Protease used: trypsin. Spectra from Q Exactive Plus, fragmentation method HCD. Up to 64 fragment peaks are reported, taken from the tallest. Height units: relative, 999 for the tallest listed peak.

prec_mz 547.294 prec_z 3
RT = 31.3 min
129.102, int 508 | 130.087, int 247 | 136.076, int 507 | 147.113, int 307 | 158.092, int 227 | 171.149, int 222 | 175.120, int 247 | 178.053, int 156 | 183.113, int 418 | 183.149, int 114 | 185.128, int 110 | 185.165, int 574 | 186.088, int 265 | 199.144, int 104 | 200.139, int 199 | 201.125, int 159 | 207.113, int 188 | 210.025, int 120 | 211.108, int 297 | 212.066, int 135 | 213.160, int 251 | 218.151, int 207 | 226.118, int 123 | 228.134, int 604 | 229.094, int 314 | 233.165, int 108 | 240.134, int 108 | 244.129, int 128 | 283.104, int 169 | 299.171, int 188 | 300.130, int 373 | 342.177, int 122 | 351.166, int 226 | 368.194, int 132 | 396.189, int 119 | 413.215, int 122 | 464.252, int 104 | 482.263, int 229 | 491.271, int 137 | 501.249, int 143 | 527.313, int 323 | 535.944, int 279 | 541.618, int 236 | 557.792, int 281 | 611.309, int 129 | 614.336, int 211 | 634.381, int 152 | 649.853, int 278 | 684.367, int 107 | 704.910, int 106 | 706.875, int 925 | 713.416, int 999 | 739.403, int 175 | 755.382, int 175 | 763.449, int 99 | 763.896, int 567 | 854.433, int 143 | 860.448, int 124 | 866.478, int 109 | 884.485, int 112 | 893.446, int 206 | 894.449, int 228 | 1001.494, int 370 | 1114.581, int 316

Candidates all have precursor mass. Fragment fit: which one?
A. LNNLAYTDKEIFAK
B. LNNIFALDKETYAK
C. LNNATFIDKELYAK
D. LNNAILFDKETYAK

The answer is D, LNNAILFDKETYAK. How many b and y ions match? 10 for A, 11 for B, 10 for C and 17 for D.

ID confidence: 99%
Peak identities:
- y1-H2O, 129.102
- y1-NH3, 130.087
- immonium Y, 136.076
- y1, 147.113
- internal NA-CO, 158.092
- internal AI, 185.128
- internal NA, 186.088
- a2, 200.139
- y2-NH3, 201.125
- b2-NH3, 211.108
- y2, 218.151
- b2, 228.134
- internal NN, 229.094
- internal DK, 244.129
- internal NAI, 299.171
- internal NNA, 300.130
- b3, 342.177
- b4-NH3, 396.189
- b4, 413.215
- y4-H2O, 464.252
- y4, 482.263
- y8^2+, 501.249
- prec-NH3^3+, 541.618
- y9^2+, 557.792
- y5, 611.309
- y10^2+, 614.336
- y11^2+, 649.853
- y12^2+, 706.875
- y6, 739.403
- y13-NH3^2+, 755.382
- y13^2+, 763.896
- y7, 854.433
- y8, 1001.494
- y9, 1114.581